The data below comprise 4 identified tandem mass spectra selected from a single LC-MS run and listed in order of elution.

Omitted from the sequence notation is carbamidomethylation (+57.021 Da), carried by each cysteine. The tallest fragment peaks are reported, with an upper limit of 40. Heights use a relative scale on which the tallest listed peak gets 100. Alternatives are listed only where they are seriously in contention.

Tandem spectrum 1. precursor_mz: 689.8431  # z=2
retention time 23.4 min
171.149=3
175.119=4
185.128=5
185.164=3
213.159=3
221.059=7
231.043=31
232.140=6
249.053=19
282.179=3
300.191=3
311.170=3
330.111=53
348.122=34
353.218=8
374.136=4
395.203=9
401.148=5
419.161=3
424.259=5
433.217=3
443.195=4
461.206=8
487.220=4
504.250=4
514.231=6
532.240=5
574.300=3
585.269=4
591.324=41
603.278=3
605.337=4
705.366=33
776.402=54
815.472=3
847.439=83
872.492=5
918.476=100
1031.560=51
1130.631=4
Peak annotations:
175.119: y1
185.128: internal-LA
185.164: internal-VL-CO
213.159: internal-VL
232.140: y2
282.179: internal-SVL-H2O
300.191: internal-SVL
311.170: internal-NPV
395.203: y3
574.300: y5-NH3
591.324: y5
705.366: y6
776.402: y7
847.439: y8
918.476: y9
1031.560: y10
1130.631: y11
Best hit: CSVLAAANPVYGR isolated at M+1 [90%]

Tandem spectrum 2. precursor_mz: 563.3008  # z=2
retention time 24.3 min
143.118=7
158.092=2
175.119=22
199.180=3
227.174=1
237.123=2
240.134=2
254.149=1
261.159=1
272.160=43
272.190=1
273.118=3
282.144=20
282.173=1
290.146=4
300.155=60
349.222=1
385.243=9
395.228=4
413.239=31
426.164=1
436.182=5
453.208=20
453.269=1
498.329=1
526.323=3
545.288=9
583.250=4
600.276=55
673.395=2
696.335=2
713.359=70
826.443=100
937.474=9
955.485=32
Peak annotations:
143.118: a1
158.092: y1-NH3
175.119: y1
199.180: internal-IL-CO
227.174: internal-IL
261.159: internal-LF
272.160: a2
273.118: y2-NH3
282.144: b2-H2O
290.146: y2
300.155: b2
385.243: a3
395.228: b3-H2O
413.239: b3
426.164: internal-FYD
436.182: y3-NH3
453.208: y3
498.329: a4
526.323: b4
583.250: y4-NH3
600.276: y4
673.395: b5
696.335: y5-NH3
713.359: y5
826.443: y6
937.474: y7-H2O
955.485: y7
Best hit: (ac)-KEILFYDR [98%]

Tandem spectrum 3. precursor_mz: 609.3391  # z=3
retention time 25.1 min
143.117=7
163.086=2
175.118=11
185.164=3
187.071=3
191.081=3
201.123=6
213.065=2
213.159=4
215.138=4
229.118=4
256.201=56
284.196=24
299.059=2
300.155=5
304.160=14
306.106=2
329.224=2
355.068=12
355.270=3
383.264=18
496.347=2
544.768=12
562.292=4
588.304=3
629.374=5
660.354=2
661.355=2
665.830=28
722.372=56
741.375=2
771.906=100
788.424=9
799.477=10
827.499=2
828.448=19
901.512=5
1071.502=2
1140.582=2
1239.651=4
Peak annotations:
143.117: a1
175.118: y1
185.164: internal-LV-CO
187.071: internal-EG
213.159: internal-LV
256.201: a2
284.196: b2
300.155: internal-LEG
304.160: y2
355.270: a3
383.264: b3
496.347: b4
544.768: y9 2+
665.830: y11 2+
722.372: y12 2+
771.906: y13 2+
828.448: y14 2+
1071.502: y9-NH3
Best hit: (ac)-KLVILEGELERAEER [85%]; or K(ac)LVILEGELERAEER [10%]
Too few site-determining ions to place the modification firmly.

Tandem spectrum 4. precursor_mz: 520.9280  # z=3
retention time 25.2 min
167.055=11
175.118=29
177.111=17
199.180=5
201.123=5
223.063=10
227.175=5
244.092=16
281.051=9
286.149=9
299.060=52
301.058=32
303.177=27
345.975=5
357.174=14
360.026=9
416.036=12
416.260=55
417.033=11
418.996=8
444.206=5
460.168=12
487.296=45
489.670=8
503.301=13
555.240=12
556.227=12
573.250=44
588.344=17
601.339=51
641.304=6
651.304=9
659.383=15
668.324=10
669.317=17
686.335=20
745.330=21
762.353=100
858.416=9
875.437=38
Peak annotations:
175.118: y1
199.180: internal-II-CO
201.123: b2
227.175: internal-II
244.092: internal-EN
286.149: y2-NH3
303.177: y2
357.174: internal-NEI
416.260: y3
444.206: b4
460.168: internal-SENE
487.296: y4
555.240: b5-H2O
556.227: b5-NH3
573.250: b5
668.324: b6-H2O
686.335: b6
745.330: y6-NH3
762.353: y6
858.416: y7-NH3
875.437: y7
Best hit: LSENEIICN(deam)ALQR [99%]

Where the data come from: Origin (species): Homo sapiens. Protein amino groups acetylated, ubiquitin removed by USP2 catalytic core, freed lysine amines chemically tagged; ubiquitinated peptides isolated by COFRADIC fractionation; LC-MS/MS on Q Exactive. Sample conditions: run type: fraction series; strain: Jurkat; material: cell lysate; extract: ubiquitinated peptides (COFRADIC enrichment); method: Q Exactive. The protein sample was treated with trypsin for digestion. Fragmentation was carried out by HCD.